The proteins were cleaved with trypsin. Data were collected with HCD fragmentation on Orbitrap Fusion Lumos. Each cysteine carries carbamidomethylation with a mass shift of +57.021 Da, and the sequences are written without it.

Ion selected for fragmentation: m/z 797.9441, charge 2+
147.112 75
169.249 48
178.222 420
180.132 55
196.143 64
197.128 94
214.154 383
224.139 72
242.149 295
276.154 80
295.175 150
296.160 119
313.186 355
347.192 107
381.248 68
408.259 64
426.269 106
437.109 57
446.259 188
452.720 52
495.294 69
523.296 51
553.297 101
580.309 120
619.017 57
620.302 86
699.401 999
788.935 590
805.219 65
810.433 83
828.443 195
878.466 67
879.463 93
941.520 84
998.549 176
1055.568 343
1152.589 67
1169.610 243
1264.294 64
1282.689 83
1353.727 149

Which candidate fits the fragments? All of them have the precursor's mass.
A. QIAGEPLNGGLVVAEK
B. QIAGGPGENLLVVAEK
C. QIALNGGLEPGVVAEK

C, i.e. QIALNGGLEPGVVAEK.

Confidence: 0.99
Ion assignments:
* 147.112 = y1
* 214.154 = a2
* 224.139 = b2-H2O
* 242.149 = b2
* 276.154 = y2
* 295.175 = b3-H2O
* 296.160 = b3-NH3
* 313.186 = b3
* 347.192 = y3
* 408.259 = b4-H2O
* 426.269 = b4
* 446.259 = y4
* 553.297 = internal PGVVAE
* 580.309 = b6-NH3
* 699.401 = y7
* 788.935 = precursor-H2O 2+
* 810.433 = y8-H2O
* 828.443 = y8
* 878.466 = b9-H2O
* 941.520 = y9
* 998.549 = y10
* 1055.568 = y11
* 1152.589 = y12-NH3
* 1169.610 = y12
* 1282.689 = y13
* 1353.727 = y14